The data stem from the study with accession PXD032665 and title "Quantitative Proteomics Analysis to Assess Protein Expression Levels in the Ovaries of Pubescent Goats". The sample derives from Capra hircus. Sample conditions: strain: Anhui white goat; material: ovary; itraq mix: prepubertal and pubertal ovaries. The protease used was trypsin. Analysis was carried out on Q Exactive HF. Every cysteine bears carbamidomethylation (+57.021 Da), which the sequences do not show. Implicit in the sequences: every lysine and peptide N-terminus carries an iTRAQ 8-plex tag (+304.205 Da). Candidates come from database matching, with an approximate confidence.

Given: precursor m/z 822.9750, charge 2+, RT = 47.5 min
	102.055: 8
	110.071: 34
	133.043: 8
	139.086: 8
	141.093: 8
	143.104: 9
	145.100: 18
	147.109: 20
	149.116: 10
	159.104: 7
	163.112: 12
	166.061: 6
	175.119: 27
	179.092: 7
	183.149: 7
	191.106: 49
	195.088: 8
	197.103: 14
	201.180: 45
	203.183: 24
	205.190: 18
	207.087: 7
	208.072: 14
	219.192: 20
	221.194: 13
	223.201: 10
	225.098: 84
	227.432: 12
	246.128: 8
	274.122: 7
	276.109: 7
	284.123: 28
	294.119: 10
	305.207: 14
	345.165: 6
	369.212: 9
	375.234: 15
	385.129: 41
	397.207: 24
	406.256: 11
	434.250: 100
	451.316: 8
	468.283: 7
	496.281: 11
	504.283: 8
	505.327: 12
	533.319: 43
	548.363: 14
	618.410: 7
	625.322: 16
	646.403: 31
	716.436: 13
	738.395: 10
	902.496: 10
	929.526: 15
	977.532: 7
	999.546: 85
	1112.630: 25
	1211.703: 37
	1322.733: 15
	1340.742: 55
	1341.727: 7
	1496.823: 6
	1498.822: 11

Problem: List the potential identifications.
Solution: EVLPGEIVEISR (0.99)

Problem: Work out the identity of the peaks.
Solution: imm. E 102.055, y1 175.119, int PGE 284.123, y3 375.234, int LPGE 397.207, a1 406.256, b1 434.250, y4 504.283, a2 505.327, b2 533.319, a3 618.410, int PGEIVE 625.322, b3 646.403, y6 716.436, y8 902.496, b6 929.526, y9 999.546, y10 1112.630, y11 1211.703

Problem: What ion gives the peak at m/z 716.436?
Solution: Assignment for m/z 716.436: y6, i.e. the last 6 residues (IVEISR), charge 1+.

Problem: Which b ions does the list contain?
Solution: b1, b2, b3 and b6.